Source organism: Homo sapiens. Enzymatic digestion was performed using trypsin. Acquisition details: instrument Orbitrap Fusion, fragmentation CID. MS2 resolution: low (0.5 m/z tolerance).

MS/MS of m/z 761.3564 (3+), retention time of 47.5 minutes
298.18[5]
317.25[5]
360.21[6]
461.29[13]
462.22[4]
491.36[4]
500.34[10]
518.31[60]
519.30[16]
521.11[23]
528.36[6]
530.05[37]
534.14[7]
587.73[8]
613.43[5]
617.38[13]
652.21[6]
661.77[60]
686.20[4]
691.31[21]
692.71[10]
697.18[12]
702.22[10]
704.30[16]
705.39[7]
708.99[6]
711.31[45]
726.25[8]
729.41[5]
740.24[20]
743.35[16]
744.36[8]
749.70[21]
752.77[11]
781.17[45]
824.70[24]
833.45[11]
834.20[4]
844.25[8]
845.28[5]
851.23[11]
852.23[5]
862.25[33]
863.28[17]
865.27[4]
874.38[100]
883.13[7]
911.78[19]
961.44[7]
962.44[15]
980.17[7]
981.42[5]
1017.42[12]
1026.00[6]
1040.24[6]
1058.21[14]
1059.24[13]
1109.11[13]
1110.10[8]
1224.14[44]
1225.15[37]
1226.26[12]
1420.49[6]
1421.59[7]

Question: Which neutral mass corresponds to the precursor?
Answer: 2281.047 Da, the result of (m/z minus 1.00728) times 3.

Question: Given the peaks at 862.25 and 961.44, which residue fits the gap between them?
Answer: The gap is 99.19, which matches valine (V), residue mass 99.07.

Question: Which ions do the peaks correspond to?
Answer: {"360.21": "y3", "461.29": "y4", "518.31": "y5", "617.38": "y6", "704.30": "y7", "862.25": "y9", "961.44": "y10", "530.05": "y11^2+", "317.25": "b1", "528.36": "b3", "691.31": "b4", "851.23": "b5", "980.17": "b6", "661.77": "b9^2+", "1420.49": "b10", "711.31": "b10^2+", "883.13": "b14^2+", "911.78": "b15^2+", "1026.00": "b17^2+", "686.20": "y7-18", "743.35": "y8-18", "781.17": "b12-18^2+", "500.34": "a3 or y5-18", "833.45": "b13^2+ or b5-18", "462.22": "y4 M+1", "519.30": "y5 M+1", "705.39": "y7 M+1", "744.36": "y8-18 M+1", "852.23": "b5 M+1", "863.28": "y9 M+1", "1421.59": "b10 M+1"}

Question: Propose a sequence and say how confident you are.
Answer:
1. (tmt)-SPNYC(cam)EEDPVTGSVGTQGR | confident

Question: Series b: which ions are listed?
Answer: b1, b3, b4, b5, b6, b9, b10, b14, b15 and b17.

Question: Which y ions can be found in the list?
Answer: y3, y4, y5, y6, y7, y9, y10 and y11.